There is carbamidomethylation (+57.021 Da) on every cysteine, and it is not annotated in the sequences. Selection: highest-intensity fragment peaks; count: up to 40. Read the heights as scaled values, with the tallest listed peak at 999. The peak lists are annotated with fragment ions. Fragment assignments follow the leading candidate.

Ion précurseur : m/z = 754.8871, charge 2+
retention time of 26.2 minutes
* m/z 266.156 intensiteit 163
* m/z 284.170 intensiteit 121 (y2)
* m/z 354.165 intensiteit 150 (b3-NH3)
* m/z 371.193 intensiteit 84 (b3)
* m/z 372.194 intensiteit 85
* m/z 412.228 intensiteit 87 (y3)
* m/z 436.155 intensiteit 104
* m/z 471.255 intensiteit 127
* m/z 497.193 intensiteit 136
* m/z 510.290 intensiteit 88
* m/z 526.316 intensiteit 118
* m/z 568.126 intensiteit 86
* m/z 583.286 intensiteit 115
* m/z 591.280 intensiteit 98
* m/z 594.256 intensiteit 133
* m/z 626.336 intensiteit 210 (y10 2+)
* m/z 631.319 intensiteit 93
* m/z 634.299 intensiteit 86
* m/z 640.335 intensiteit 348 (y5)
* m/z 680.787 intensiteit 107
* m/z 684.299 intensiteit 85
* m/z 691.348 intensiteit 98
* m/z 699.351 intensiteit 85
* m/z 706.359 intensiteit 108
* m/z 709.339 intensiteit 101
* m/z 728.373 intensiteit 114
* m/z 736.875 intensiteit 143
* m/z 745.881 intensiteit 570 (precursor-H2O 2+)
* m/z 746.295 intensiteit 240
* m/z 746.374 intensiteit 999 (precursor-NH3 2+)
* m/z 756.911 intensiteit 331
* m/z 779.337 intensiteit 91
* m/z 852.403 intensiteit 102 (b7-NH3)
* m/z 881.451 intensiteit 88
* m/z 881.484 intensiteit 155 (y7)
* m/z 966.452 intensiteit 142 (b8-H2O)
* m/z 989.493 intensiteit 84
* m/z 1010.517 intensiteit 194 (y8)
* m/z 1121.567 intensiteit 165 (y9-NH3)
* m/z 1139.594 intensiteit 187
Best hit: QELQEQLDLQHK
Probability: 99%
Modified residues: none | Monoisotopic mass: 1507.7631 Da | Mass error: -2.3 ppm | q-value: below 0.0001 | From protein: Mitotic spindle assembly checkpoint protein MAD1 (MAD1L1, Q9Y6D9)

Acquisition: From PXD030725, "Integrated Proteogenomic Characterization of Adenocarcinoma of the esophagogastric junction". The sample was prepared from Homo sapiens. Sample details: material: esophagogastric junction tissue. Cleaved with trypsin. Acquired on autoflex.